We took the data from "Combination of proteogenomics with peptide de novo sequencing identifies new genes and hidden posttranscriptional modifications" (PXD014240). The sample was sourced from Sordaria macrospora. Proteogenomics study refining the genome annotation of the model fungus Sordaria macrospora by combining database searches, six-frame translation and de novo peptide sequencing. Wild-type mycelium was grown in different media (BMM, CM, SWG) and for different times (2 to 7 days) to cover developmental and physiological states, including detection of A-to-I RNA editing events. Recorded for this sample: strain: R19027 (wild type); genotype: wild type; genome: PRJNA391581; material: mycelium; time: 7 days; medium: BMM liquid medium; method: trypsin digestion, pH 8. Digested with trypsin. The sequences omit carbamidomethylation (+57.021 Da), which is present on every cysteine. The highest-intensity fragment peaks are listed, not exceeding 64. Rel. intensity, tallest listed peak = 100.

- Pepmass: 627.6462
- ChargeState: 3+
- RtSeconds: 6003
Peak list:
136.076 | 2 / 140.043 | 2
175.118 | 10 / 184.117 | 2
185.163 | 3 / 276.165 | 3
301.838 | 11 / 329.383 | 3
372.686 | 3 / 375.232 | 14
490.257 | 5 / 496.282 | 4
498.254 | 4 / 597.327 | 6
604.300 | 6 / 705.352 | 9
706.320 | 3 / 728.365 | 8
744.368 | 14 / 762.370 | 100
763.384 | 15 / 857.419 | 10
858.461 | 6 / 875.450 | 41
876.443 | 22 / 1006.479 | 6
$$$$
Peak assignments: y1 175.118, y2 276.165, y7-H2O^2+ 372.686, y3 375.232, y4 490.257, b5 498.254, b6 597.327, y5 604.300, y6 705.352, b7 728.365, y7-H2O 744.368, y7 762.370, b8-H2O 857.419, b8 875.450, b9 1006.479
Best match: TPADIVMFMLGTNDVTR
Conf.: firm
Modified residues: none
Precursor mass error: -0.2 ppm
Explained intensity: 76%
Cleavages seen: 12 of 16
Order not fixed by the main ion series: T1-I5